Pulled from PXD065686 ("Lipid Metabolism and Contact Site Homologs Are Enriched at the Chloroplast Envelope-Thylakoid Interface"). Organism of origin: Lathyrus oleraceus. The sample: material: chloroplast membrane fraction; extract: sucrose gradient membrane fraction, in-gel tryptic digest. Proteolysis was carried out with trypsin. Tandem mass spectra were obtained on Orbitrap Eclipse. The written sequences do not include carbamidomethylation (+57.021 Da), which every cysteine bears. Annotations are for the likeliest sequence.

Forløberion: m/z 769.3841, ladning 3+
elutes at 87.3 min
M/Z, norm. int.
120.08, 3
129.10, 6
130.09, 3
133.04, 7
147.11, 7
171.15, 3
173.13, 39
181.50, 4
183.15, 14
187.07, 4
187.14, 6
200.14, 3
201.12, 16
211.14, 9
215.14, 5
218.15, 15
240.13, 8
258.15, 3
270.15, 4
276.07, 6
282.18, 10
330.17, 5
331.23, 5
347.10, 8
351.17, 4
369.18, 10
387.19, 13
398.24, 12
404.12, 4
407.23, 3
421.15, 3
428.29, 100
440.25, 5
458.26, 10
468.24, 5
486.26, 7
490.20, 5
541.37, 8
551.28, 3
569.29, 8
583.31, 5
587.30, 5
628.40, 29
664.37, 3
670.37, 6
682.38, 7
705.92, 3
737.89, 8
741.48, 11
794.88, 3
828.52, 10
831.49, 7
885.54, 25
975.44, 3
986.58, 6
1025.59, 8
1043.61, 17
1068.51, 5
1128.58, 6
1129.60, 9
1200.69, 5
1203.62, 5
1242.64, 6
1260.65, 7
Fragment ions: 147.11 is y1; 218.15 is y2; 331.23 is y3; 428.29 is y4; 541.37 is y5; 628.40 is y6; 741.48 is y7; 828.52 is y8; 885.54 is y9; 986.58 is y10; 1043.61 is y11; 1203.62 is y12; 1260.65 is y13; 201.12 is b2; 330.17 is b3; 387.19 is b4; 486.26 is b5; 587.30 is b6; 975.44 is b9; 129.10 is y1-H2O; 130.09 is y1-NH3; 200.14 is y2-H2O; 1025.59 is y11-H2O; 1242.64 is y13-H2O; 794.88 is y16-H2O++; 369.18 is b4-H2O; 468.24 is b5-H2O; 569.29 is b6-H2O; 682.38 is b7-H2O; 173.13 is a2; 458.26 is a5; 183.15 is int IP-CO; 187.07 is int EG; 187.14 is int TI-CO; 211.14 is int IP; 215.14 is int TI; 240.13 is int GVT-H2O; 258.15 is int GVT; 276.07 is int CD; 282.18 is int PLA; 347.10 is int CDA; 404.12 is int CDAG; 490.20 is int TICD; 133.04 is imm C(cam)
What it could be:
1) SLEGVTICDAGCGTGSLSIPLAK (high, 99%)
Modifications: only the fixed ones; Molecular formula: C96H164N26O35S2; Calculated monoisotopic mass: 2305.1294 Da; Precursor error: +0.5 ppm; Bonds covered: 19 of 22; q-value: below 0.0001; Observed mass: 2305.130 Da